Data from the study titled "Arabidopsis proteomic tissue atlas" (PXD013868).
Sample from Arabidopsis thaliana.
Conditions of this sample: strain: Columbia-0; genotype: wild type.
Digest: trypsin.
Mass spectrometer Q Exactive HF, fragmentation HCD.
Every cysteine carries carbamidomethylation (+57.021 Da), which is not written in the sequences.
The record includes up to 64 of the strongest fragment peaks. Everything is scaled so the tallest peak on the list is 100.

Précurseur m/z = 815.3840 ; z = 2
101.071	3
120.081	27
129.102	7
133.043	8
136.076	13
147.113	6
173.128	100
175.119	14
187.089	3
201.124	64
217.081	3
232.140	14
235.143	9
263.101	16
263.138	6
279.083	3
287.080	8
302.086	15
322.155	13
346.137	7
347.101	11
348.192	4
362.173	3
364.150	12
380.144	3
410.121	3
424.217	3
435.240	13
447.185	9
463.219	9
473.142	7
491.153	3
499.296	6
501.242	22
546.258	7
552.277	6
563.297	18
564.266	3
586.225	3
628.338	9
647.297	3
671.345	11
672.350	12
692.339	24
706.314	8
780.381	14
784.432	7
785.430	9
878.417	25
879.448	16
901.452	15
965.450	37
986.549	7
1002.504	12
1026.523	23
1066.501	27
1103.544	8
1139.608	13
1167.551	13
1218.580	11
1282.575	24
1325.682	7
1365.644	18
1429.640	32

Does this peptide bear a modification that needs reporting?
Yes, the following: oxidation on M12.

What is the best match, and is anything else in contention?
TVFDTTSWEQLM(ox)R
P(correct): 0.99
Other contenders: none

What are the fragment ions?
Imm-Q (101.071), Imm-F (120.081), a2 (173.128), y1 (175.119), b2 (201.124), int. DT (217.081), int. FD (263.101), y2 (322.155), int. FDT-H2O (346.137), b3 (348.192), int. VFD (362.173), int. FDT (364.150), y3 (435.240), b4 (463.219), y4-CH4SO (499.296), b5-H2O (546.258), y4 (563.297), b5 (564.266), y5-CH4SO (628.338), b6-H2O (647.297), y5 (692.339), y11-H2O^2+ (706.314), y6 (878.417), y7-CH4SO (901.452), y7 (965.450), y8-CH4SO (1002.504), y8 (1066.501), y9-CH4SO (1103.544), y9 (1167.551), y10-CH4SO (1218.580), y10 (1282.575), y11-CH4SO (1365.644), y11 (1429.640)

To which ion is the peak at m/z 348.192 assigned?
m/z 348.192 is assigned as b3, that is, the first 3 residues (TVF), charge 1+.

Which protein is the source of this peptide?
Septin and tuftelin-interacting protein 1 homolog 1 (STIPL1, Q9SHG6), residues 618 to 630; the same sequence is also encoded elsewhere (other genes: 2).

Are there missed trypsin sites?
None.

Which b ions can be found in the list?
b2, b3, b4 and b5.